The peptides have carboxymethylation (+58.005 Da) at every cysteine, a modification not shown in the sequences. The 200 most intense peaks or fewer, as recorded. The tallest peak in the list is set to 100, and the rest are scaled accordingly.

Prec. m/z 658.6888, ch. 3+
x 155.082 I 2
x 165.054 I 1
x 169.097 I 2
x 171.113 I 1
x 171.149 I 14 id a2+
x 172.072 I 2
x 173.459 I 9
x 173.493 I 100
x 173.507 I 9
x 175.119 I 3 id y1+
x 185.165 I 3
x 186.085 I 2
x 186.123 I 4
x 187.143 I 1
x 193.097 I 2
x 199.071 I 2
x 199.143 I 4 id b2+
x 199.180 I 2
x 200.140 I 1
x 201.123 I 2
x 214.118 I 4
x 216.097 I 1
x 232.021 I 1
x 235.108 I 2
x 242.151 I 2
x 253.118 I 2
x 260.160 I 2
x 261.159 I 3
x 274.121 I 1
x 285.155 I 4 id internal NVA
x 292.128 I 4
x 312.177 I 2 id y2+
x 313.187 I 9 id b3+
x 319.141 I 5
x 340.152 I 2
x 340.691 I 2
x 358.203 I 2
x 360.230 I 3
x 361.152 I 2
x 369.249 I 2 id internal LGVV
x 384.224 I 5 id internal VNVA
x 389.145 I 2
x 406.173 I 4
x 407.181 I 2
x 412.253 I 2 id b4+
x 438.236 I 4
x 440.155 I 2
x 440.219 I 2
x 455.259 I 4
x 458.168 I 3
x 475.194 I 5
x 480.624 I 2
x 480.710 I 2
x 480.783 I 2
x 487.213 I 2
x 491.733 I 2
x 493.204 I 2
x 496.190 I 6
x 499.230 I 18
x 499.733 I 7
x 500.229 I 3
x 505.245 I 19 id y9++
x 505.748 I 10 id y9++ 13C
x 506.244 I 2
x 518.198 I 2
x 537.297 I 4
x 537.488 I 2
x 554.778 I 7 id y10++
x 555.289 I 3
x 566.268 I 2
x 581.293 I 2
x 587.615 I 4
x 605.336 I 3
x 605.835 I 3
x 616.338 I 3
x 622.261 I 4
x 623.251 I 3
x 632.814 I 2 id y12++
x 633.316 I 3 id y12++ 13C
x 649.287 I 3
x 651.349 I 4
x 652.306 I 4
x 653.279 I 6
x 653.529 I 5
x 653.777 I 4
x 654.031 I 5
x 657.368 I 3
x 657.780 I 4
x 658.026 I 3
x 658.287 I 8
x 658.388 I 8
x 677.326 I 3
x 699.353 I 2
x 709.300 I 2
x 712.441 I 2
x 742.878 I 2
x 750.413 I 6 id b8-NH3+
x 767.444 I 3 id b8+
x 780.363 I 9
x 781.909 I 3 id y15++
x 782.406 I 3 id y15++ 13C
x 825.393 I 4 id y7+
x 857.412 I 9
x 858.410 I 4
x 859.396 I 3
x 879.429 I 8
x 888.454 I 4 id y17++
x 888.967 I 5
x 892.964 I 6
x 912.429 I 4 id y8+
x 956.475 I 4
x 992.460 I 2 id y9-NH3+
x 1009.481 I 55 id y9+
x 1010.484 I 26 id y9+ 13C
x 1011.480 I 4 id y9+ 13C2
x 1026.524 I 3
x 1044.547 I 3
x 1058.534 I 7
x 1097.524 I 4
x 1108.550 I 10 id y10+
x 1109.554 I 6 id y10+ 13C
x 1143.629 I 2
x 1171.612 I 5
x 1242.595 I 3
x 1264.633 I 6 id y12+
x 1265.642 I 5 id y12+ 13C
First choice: VVNVANLGVVPSGQDNVHR, high, 99%
Mods: none
Calculated mass: 1973.0443 Da
Bond coverage: 11 of 18
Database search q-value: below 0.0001
Neutral mass: 1973.045 Da

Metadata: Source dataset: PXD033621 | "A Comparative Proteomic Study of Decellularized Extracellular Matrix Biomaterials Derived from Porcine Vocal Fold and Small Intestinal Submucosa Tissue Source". The specimen is from Sus scrofa. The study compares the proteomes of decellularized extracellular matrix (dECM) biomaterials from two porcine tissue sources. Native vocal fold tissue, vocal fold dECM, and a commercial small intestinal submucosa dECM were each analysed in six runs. Sample conditions: material: vocal fold; treatment: decellularized. The digestion used trypsin. Source instrument: Orbitrap Fusion.